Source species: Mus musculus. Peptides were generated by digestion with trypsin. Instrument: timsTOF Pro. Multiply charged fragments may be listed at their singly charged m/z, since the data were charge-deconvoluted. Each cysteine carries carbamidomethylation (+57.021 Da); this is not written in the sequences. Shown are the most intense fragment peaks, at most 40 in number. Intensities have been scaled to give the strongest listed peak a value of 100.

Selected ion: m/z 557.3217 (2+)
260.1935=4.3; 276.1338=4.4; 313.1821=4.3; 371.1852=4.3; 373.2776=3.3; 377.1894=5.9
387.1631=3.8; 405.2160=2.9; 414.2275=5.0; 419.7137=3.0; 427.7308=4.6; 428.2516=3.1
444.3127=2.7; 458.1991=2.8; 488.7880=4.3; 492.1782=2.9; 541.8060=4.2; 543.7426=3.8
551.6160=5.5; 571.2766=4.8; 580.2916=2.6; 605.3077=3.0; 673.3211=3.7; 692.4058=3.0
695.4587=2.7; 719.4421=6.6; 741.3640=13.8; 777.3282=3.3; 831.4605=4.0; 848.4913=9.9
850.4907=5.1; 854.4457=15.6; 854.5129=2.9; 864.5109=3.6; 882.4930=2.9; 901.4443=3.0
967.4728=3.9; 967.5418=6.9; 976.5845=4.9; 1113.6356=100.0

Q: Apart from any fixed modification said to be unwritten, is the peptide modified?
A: None.

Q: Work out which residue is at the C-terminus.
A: K, lysine.

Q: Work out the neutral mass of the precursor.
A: 1112.629 Da, from (m/z − 1.00728) × 2.

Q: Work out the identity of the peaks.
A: 1113.6356 = precursor; 854.4457 = b7; 741.3640 = b6; 848.4913 = y7; 967.5418 = b8; 719.4421 = y6; 377.1894 = b3-H2O; 976.5845 = y8; 427.7308 = b7++; 371.1852 = b6++; 488.7880 = y8++; 260.1935 = y2; 831.4605 = y7-NH3; 373.2776 = y3; 444.3127 = y4

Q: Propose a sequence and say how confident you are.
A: {"HKEFQALIK": "99%"}

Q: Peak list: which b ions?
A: b6, b7 and b8.

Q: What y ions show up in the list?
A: y2, y3, y4, y6, y7 and y8.